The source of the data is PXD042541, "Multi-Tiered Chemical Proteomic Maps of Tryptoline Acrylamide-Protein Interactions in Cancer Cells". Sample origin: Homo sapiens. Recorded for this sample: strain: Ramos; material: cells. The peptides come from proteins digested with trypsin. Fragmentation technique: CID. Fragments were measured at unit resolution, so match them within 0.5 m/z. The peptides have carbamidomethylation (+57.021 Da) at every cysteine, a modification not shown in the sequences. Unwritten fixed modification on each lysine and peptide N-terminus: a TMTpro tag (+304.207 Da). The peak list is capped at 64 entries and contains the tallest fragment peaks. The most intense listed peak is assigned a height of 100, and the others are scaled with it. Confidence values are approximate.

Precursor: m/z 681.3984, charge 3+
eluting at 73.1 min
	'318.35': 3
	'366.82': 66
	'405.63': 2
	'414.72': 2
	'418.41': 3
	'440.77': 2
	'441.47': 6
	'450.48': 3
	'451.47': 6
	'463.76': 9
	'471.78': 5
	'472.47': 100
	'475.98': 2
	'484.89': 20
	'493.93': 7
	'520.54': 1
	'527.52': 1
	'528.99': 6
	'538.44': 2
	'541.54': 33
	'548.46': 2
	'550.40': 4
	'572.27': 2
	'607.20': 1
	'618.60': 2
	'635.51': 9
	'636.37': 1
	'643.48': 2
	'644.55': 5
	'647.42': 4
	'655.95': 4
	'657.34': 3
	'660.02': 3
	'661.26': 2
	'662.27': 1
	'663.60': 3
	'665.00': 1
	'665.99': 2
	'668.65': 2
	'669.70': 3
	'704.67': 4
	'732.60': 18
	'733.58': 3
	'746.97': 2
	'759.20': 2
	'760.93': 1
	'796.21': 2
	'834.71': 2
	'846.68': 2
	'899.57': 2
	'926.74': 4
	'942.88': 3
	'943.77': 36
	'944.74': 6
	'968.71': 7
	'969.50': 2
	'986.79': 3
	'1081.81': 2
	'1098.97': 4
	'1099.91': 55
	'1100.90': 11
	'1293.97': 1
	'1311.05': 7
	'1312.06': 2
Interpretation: LPEPSASLPNPPSK
Estimated confidence: 0.99
Modifications: only the fixed ones | Calculated mass: 2041.1705 Da | Precursor mass error: +1.4 ppm | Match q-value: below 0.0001 | From protein: Ribonuclease H2 subunit B (RNASEH2B, Q5TBB1) | Location: 234-247 | Species: Homo sapiens | Observed mass: 2041.173 Da
Labelled peaks:
mz,ion
318.35,y3^2
366.82,y4^2
418.41,b1
451.47,y1
472.47,y6^2
484.89,b7-H2O^2
493.93,b7^2
528.99,y7^2
538.44,y2
541.54,b8-H2O^2
550.40,b8^2
635.51,y3
636.37,y3 13C
644.55,b3
655.95,b10^2
704.67,b11^2
732.60,y4
733.58,y4 13C
846.68,y5
926.74,y6-NH3
943.77,y6
944.74,y6 13C
968.71,b7-H2O
986.79,b7
1081.81,b8-H2O
1099.91,b8
1100.90,b8 13C